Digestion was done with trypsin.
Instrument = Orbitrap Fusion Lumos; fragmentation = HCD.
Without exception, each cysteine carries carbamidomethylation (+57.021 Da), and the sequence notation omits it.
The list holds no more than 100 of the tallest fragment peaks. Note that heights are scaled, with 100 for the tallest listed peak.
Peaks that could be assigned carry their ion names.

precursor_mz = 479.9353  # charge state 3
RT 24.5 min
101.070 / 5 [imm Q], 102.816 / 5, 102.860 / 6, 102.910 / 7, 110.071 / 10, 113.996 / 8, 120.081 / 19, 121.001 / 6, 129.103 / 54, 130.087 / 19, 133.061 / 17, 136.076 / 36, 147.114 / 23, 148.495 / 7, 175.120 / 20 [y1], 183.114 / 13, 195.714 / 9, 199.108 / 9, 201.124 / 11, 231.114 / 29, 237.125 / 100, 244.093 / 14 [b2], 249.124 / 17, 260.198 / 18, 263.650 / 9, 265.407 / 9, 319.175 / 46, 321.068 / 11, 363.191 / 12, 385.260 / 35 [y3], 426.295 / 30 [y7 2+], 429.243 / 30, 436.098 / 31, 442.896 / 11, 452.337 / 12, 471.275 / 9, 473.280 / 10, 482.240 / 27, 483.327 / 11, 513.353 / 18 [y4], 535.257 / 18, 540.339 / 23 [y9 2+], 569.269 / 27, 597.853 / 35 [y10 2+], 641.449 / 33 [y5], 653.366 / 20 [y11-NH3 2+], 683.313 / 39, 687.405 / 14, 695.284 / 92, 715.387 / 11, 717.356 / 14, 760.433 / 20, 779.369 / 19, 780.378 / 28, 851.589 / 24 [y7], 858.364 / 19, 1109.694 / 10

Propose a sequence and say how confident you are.
DQDNNPIKKPLR, probability 99%
Looks chimeric with: EFNSYGSR (2+, m/z 480.22): y3 319.175, y4 482.240, y5 569.269, y6 683.313